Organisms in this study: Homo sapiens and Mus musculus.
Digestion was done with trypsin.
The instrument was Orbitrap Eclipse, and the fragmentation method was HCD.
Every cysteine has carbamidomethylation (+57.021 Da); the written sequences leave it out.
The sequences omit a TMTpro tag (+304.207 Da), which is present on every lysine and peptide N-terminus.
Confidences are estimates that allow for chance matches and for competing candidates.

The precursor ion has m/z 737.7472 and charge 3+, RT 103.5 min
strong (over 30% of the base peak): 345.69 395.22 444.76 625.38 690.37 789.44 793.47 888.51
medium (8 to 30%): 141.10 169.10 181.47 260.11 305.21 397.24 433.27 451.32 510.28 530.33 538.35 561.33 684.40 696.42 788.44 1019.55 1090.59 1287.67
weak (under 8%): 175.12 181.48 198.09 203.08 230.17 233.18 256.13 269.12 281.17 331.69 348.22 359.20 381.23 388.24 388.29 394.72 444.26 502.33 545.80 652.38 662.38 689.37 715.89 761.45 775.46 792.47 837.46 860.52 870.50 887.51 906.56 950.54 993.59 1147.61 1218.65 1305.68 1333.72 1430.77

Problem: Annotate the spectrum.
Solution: internal PA-CO = 141.10 | internal PA = 169.10 | internal MA = 203.08 | internal PAS = 256.13 | internal MAG = 260.11 | intact tag = 305.21 | y5-H2O++ = 388.24 | y5++ = 397.24 | b1+ = 433.27 | y1+ = 451.32 | y2+ = 538.35 | b2+ = 561.33 | y3+ = 625.38 | b3+ = 690.37 | y4+ = 696.42 | a4+ = 761.45 | y5-H2O+ = 775.46 | b4+ = 789.44 | y5+ = 793.47 | a5+ = 860.52 | b5-H2O+ = 870.50 | b5+ = 888.51 | y6+ = 906.56 | y7+ = 993.59 | b6+ = 1019.55 | b7+ = 1090.59 | b8+ = 1147.61 | b9+ = 1218.65 | b10-H2O+ = 1287.67 | b10+ = 1305.68

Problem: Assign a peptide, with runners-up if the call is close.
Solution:
1) QQEVVMAGASLPASSK, secure

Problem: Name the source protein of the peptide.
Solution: Golgi resident protein GCP60 (Acbd3, Q8BMP6, Mus musculus), residues 304 to 319.